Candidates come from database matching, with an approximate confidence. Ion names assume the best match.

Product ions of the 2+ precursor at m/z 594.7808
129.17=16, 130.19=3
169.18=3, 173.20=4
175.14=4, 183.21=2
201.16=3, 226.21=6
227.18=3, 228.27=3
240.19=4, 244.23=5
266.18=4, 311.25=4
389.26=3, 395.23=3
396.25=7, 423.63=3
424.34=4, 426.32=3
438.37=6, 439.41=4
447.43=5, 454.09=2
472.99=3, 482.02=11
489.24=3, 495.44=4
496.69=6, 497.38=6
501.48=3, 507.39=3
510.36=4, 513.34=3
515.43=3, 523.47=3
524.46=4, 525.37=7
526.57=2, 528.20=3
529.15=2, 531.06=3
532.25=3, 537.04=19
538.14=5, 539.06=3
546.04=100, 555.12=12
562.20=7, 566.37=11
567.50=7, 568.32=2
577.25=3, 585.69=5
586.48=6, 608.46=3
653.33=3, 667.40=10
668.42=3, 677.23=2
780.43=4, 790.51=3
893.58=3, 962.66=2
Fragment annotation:
y1: 175.14
y8-98(2+): 482.02
parent-98(2+): 546.04
b5: 667.40
b5+i: 668.42
b6: 780.43
y7: 893.58
y8-98: 962.66
Putative peptide: QS(ph)TRNLYAR
Confidence: favoured
Other candidates: QST(ph)RNLYAR, outside chance; QSTRNLY(ph)AR, outside chance
These differ only in where the modification sits.
Protein's organism: Homo sapiens | Observed mass: 1187.547 Da

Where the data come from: Organism of origin: Homo sapiens. Recorded for this sample: material: fresh frozen brain tissue; clinical group: normal brain. Instrument for these spectra: Orbitrap Fusion Lumos. Fragments were measured at unit resolution, so match them within 0.5 m/z.